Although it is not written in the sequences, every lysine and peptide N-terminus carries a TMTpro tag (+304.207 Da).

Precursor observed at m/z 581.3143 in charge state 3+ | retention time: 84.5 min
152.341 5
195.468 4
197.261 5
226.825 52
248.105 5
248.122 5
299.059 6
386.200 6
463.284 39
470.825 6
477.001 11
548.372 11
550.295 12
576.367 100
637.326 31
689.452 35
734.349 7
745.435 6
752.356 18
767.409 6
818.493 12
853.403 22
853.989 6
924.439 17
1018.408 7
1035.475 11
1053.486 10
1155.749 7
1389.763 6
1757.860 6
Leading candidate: SALIEATDSFRDL
Match probability: 99%
Molecular formula: C70[13C]7H125N17[15N]2O26
Calculated monoisotopic mass: 1740.9219 Da
Intensity explained: 70%
Source protein: Proline iminopeptidase (pip, Q6MHR0)
Position in protein: 303-315
Species: Bdellovibrio bacteriovorus
Measured neutral mass: 1740.921 Da
Assignments:
  386.200 y3-NH3
  463.284 b2
  548.372 a3
  550.295 y4
  576.367 b3
  637.326 y5
  689.452 b4
  734.349 y6-H2O
  752.356 y6
  818.493 b5
  853.403 y7
  924.439 y8
  1035.475 y9-H2O
  1053.486 y9

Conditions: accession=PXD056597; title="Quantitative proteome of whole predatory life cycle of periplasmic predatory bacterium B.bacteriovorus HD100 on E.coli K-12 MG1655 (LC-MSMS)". The sample is from Bdellovibrio bacteriovorus HD100. Protease: trypsin. Spectra from Orbitrap Fusion Lumos.